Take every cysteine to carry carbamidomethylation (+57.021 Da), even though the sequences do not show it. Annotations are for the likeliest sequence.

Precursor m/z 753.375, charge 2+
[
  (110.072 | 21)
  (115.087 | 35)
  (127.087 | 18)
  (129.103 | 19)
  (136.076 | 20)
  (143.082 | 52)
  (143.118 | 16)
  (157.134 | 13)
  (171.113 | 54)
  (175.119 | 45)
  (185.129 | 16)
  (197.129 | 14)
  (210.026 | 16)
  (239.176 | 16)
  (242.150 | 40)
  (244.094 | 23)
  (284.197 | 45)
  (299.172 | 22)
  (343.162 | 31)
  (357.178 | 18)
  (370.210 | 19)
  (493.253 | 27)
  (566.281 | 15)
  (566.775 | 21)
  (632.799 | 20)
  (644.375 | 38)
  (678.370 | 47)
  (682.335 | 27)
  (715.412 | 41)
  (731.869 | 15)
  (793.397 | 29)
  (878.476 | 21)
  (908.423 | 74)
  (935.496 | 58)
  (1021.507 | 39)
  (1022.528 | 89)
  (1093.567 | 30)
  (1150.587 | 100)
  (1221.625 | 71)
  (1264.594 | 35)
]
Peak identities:
  175.12 y1
  493.25 y4
  678.37 y6
  793.40 y7
  908.42 y8
  1021.51 y9
  1264.59 y11
  632.80 y11^2+
  682.34 y12^2+
  143.08 b1
  242.15 b2
  357.18 b3
  566.28 y10-18^2+
  566.78 y10-17^2+
  115.09 a1
  343.16 internal-VDQ
Matches:
- (+43.01)-VVDQIDDGKGNFR, good, 85%
- something unlisted, speculative, 15%
Theoretical neutral mass: 1504.7270 Da | Backbone bonds with an ion: 9 of 12 | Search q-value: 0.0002 | Organism: Candidatus Nitrospira

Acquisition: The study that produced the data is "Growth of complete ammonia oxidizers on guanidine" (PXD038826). Derived from Candidatus Nitrospira inopinata. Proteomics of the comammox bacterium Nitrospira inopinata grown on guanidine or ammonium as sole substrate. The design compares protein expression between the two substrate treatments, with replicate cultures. The peptides result from digestion with trypsin. How were the spectra acquired? On Q Exactive HF, using HCD.